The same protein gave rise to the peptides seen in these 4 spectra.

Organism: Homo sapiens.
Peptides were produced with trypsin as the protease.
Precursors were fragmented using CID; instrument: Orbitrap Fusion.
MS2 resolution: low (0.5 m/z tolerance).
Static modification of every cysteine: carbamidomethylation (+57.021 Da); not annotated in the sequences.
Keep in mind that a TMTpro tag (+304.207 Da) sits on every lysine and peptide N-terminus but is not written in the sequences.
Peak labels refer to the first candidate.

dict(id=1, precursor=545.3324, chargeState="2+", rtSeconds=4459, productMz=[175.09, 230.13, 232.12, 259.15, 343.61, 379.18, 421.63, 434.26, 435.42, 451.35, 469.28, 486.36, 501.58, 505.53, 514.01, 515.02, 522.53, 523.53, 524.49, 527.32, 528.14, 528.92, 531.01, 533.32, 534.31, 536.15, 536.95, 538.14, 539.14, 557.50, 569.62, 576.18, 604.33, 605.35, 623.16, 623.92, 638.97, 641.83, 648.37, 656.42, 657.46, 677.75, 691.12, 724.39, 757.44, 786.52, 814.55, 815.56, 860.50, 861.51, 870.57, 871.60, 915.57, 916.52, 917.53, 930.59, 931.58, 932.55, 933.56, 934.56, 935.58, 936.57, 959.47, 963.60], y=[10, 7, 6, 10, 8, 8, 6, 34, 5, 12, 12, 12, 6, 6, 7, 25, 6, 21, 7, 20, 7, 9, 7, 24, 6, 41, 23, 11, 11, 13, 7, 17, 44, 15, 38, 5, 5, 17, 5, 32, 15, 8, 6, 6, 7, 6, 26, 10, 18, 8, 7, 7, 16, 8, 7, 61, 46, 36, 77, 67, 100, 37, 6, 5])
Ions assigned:
y1 +R 175.09
y4 +PIT 486.36
y6 +VA 656.42
b1 +E 434.26
b2 +V 533.32
b3 +A 604.33
b5 +PI 814.55
b6 +T 915.57
y2-NH3 259.15
y4-NH3 469.28
a5 786.52
parent-H2O++ 536.15
b1 isotope 435.42
b2 isotope 534.31
b3 isotope 605.35
y6 isotope 657.46
b5 isotope 815.56
b6 isotope 916.52
Top hit: EVAPITR, 95%

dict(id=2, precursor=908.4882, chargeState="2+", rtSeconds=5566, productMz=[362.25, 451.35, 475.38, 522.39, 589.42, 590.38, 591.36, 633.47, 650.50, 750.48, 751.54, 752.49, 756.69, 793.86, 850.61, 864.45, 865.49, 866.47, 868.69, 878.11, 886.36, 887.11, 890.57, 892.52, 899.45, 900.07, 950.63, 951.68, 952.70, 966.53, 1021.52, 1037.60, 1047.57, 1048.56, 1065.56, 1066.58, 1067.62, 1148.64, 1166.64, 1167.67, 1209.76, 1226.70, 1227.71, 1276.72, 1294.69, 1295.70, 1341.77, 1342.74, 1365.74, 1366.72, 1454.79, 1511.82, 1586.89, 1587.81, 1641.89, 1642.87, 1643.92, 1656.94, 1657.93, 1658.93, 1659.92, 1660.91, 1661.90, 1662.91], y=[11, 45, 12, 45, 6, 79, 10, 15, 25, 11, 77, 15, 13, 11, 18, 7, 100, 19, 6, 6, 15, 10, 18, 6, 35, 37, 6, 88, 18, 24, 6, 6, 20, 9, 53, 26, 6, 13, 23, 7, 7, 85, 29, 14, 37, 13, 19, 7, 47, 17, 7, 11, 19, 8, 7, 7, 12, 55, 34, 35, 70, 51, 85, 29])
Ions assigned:
y1 +K 451.35
y2 +A 522.39
y3 +Q 650.50
y4 +T 751.54
y5 +V 850.61
y6 +T 951.68
y8 +CD 1226.70
y9 +D 1341.77
y10 +L 1454.79
b1 +G 362.25
b2 +L 475.38
b3 +D 590.38
b4 +C 750.48
b5 +D 865.49
b6 +T 966.53
b7 +V 1065.56
b8 +T 1166.64
b9 +Q 1294.69
b10 +A 1365.74
y3-NH3 633.47
y8-NH3 1209.76
b7-H2O 1047.57
b8-H2O 1148.64
b9-H2O 1276.72
a7 1037.60
parent-H2O++ 899.45
b3 isotope 591.36
y4 isotope 752.49
b5 isotope 866.47
y6 isotope 952.70
b7-H2O isotope 1048.56
b8 isotope 1167.67
y8 isotope 1227.71
b9 isotope 1295.70
y9 isotope 1342.74
b10 isotope 1366.72
Top hit: GLDCDTVTQAK, 99%

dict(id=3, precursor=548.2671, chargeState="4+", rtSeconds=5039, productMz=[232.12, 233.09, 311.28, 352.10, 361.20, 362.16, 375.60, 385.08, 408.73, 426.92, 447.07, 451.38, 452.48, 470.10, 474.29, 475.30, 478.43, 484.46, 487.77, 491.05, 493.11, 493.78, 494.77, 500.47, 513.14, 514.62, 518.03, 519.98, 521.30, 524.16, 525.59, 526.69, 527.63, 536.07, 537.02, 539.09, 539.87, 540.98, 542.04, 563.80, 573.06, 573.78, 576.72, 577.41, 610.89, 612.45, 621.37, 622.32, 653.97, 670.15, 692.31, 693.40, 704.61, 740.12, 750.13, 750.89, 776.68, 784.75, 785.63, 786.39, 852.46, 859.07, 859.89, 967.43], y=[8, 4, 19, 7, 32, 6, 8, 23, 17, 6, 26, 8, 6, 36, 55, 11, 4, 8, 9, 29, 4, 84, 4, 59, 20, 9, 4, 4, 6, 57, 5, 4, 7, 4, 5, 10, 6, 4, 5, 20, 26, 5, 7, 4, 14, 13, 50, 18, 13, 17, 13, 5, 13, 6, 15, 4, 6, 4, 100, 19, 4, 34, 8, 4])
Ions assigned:
y2 +GR 232.12
y3 +E 361.20
y4 +L 474.29
y5 +F 621.37
y5++ 311.28
y6 +A 692.31
y7 +C 852.46
y8 +D 967.43
y8++ 484.46
y9++ +A 519.98
b5++ 470.10
b8++ +NVA 612.45
b8+++ 408.73
b9++ +D 670.15
b9+++ 447.07
b10++ +C 750.13
b10+++ 500.47
b11++ +A 785.63
b11+++ 524.16
b12++ +F 859.07
b12+++ 573.06
b13+++ +L 610.89
b14+++ +E 653.97
y3 isotope 362.16
y4 isotope 475.30
y5 isotope 622.32
y6 isotope 693.40
Top hit: HVCTHNVADCAFLEGR, 99%

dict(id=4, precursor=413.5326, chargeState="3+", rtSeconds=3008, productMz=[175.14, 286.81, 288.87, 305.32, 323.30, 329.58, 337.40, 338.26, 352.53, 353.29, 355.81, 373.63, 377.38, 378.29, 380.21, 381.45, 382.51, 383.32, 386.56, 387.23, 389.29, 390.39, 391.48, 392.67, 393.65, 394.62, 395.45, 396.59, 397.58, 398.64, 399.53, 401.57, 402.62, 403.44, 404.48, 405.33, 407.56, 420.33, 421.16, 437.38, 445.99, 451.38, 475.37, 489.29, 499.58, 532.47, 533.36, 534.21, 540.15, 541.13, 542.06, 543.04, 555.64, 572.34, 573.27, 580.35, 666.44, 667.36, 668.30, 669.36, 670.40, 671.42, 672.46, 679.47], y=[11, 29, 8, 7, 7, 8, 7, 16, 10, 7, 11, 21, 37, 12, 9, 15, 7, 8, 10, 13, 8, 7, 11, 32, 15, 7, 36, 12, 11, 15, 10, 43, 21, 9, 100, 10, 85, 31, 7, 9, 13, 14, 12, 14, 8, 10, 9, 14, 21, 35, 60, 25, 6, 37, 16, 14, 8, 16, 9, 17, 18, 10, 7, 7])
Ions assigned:
y1 +R 175.14
y2 +Y 338.26
y3 +H 475.37
y4 +P 572.34
y4++ 286.81
b1 +D 420.33
b2 +C 580.35
b3 +S 667.36
b5++ +PH 451.38
parent-H2O+++ 407.56
b1 isotope 421.16
y4 isotope 573.27
b3 isotope 668.30
Top hit: DCSPHYR, 98%

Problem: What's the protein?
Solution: Plexin-A1 (PLXNA1, Q9UIW2).